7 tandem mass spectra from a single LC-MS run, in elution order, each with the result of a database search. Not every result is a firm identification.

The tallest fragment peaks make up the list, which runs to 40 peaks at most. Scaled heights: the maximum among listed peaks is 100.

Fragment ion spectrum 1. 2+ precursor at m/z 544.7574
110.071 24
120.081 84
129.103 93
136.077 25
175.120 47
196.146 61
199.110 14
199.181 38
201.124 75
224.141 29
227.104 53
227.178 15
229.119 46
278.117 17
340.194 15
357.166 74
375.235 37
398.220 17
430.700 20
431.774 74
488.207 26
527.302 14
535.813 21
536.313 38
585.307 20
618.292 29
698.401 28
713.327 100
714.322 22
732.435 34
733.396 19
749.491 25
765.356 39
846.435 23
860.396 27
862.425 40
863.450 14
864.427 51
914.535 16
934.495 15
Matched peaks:
| m/z | ion |
|---|---|
| 713.327 | y7 |
| 120.081 | immonium F |
| 201.124 | a2 |
| 357.166 | y7^2 |
| 229.119 | b2 |
| 860.396 | y8 |
| 488.207 | y5 |
| 110.071 | immonium H |
| 430.700 | y8^2 |
Putative peptide: DIFPQTSSHG
ID confidence: 90%
Chemical formula: C47H69N13O17

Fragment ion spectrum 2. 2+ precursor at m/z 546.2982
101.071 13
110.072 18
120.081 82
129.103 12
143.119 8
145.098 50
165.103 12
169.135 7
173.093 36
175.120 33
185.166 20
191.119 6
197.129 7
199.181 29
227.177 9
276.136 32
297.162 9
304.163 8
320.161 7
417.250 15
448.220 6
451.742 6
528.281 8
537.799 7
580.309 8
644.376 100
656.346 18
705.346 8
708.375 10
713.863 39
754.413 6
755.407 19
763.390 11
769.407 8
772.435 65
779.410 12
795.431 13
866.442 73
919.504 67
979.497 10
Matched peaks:
| m/z | ion |
|---|---|
| 644.376 | y5 |
| 120.081 | immonium F |
| 919.504 | y7 |
| 772.435 | y6 |
| 145.098 | a2 |
| 173.093 | b2 |
| 175.120 | y1 |
| 276.136 | int FQ |
| 755.407 | y6-NH3 |
| 417.250 | y3 |
| 101.071 | immonium Q |
| 304.163 | y2 |
| 528.281 | y4-NH3 |
| 320.161 | b3 |
| 448.220 | b4 |
| 451.742 | y7-NH3^2 |
Putative peptide: TAFQVQLER
ID confidence: 99%
Chemical formula: C48H78N14O15
Looks chimeric with: LLSAQELYR [z=2] - b2 227.177, y4 580.309, y5 708.375, y6 779.410, y7 866.442

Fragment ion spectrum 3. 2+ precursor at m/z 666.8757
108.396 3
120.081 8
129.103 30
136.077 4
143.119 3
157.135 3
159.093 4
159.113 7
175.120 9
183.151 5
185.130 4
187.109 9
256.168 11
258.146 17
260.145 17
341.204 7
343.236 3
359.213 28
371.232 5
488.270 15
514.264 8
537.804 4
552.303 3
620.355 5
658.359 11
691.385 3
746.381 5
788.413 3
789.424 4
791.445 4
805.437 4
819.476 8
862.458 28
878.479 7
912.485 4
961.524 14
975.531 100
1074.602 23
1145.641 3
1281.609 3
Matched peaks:
| m/z | ion |
|---|---|
| 862.458 | y8 |
| 1074.602 | y10 |
| 258.146 | b3 |
| 961.524 | y9 |
| 175.120 | y1 |
| 187.109 | b2 |
| 120.081 | immonium F |
| 159.113 | a2 |
| 371.232 | b4 |
| 620.355 | y5 |
| 537.804 | y10^2 |
| 805.437 | y7 |
| 1145.641 | y11 |
| 691.385 | y6 |
| 343.236 | a4 |
| 788.413 | y7-NH3 |
Putative peptide: SVALVGNAAQVFR as its M+1 isotope
ID confidence: 90%
Chemical formula: C59H98N18O17
Looks chimeric with: MKVPSFELQVR [z=2] - b2 260.145, b3 359.213, y6 791.445, y7 878.479, y8 975.531

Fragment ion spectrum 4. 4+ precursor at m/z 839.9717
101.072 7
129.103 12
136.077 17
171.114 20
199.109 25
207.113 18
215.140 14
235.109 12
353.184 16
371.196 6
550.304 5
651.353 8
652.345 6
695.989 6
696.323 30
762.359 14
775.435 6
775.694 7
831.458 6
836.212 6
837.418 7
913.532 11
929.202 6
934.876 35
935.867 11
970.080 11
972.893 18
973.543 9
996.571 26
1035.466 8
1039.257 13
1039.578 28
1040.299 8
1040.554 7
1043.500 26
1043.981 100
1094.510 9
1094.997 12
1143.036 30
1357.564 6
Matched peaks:
| m/z | ion |
|---|---|
| 353.184 | b3-H2O |
| 215.140 | a2 |
| 129.103 | y1-H2O |
| 101.072 | immonium Q |
| 371.196 | b3 |
Putative peptide: ELQANPNRPAAGTVIEAELDKGKGPVATVLVAK
ID confidence: 50%
Alternatives: LSPDRPVPEIAQDLGLVLGDILKAMHRQFK, 10%
The evidence is split between these peptides.

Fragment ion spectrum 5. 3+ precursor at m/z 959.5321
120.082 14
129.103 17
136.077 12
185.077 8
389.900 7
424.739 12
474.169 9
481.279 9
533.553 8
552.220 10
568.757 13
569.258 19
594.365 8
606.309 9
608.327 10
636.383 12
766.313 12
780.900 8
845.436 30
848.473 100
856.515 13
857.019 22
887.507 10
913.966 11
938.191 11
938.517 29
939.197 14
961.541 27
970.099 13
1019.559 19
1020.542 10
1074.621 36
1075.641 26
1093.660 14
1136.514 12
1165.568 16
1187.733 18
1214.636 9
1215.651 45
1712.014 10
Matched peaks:
| m/z | ion |
|---|---|
| 848.473 | y7 |
| 1074.621 | y9 |
| 845.436 | b16^2 |
| 961.541 | y8 |
| 857.019 | y15^2+i |
| 1187.733 | y10 |
| 1165.568 | b11 |
| 120.082 | immonium F |
| 856.515 | y15^2 |
| 970.099 | y17^2 |
| 636.383 | y5 |
| 424.739 | y7^2 |
| 887.507 | y24^3 |
| 1712.014 | y15 |
| 481.279 | y8^2 |
| 474.169 | b5-H2O |
| 594.365 | y10^2 |
Putative peptide: TDGAM(ox)AEFVKVPVTNLLLLPDKVSFR
ID confidence: 90%
Chemical formula: C131H214N32O38S

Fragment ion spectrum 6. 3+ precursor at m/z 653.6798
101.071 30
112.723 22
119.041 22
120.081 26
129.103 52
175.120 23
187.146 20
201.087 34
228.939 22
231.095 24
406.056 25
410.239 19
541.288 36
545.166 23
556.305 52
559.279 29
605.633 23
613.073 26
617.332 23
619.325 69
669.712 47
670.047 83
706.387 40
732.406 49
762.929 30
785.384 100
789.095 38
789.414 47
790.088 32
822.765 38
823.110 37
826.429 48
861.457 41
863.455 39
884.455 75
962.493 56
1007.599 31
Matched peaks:
| m/z | ion |
|---|---|
| 785.384 | b7 |
| 884.455 | b8 |
| 619.325 | y5 |
| 962.493 | y8 |
| 732.406 | y6 |
| 861.457 | y7 |
| 541.288 | b10-NH3^2 |
| 559.279 | b5 |
| 175.120 | y1 |
Putative peptide: RDSLSPEVLTELIEAMR
ID confidence: 99%
Chemical formula: C83H143N23O29S

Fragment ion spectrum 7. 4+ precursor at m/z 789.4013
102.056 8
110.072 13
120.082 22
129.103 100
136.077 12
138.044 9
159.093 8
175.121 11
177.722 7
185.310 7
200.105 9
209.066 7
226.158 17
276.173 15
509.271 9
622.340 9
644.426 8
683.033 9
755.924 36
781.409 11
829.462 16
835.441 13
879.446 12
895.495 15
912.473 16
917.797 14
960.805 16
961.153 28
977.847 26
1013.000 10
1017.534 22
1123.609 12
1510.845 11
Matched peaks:
| m/z | ion |
|---|---|
| 755.924 | y13^2 |
| 120.082 | immonium F |
| 1017.534 | y8 |
| 829.462 | y14^2 |
| 276.173 | b2 |
| 835.441 | y21^3 |
| 110.072 | immonium H |
| 136.077 | immonium Y |
| 1510.845 | y13 |
| 175.121 | y1 |
| 1013.000 | b17^2 |
| 509.271 | y8^2 |
| 622.340 | y10^2 |
| 644.426 | y5 |
| 102.056 | immonium E |
Putative peptide: FKEDMYAQFAEHFPGILIDEEKEVLR
ID confidence: 90%
Chemical formula: C145H216N34O43S

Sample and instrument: Taxon: Acididesulfobacillus acetoxydans. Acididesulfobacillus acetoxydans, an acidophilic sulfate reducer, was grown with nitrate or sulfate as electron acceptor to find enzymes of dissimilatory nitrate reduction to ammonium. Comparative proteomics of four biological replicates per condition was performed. The sample: strain: DSM 29876; material: cells; medium: anoxic basal medium with glycerol and yeast extract; time: mid-exponential phase; treatment: nitrate as electron acceptor (20 mM nitrate). Proteins were digested with trypsin. Instrument = Orbitrap Exploris 480; fragmentation = HCD.